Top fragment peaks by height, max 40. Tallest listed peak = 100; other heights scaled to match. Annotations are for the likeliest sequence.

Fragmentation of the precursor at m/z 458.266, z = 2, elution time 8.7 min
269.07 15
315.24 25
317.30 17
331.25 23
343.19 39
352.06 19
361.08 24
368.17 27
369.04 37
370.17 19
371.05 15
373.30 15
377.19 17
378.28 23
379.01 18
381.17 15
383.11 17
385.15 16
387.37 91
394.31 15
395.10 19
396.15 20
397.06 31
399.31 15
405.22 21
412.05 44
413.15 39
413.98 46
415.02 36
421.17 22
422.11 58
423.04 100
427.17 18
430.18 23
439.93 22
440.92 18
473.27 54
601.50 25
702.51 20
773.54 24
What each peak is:
473.27 y5
601.50 y6 +K
702.51 y7 +T
773.54 y8 +A
387.37 y8++
423.04 y9++ +A
315.24 b4
Call: AAATKPAASK
Assignment confidence: 0.99
Chemical formula: C39H70N12O13 | Monoisotopic mass: 914.5185 Da | Intensity explained: 30% | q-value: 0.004 | Protein: Polyhydroxyalkanoate granule-associated protein GA2 (PP_5007, Q88D21) | Protein's organism: Pseudomonas putida

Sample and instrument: This sample is of Pseudomonas putida KT2440 origin. Sample details: strain: KT2440; material: soluble cell lysate, Ni-Sepharose eluate; treatment: none (no bait); medium: M63 nitrogen-limited minimal medium with 15 mM sodium octanoate; time: 24 hours; extract: Ni-Sepharose affinity elution. The protease used was trypsin. MS2 spectra: CID, acquired on LTQ Orbitrap Velos. Fragment tolerance: 0.5 m/z.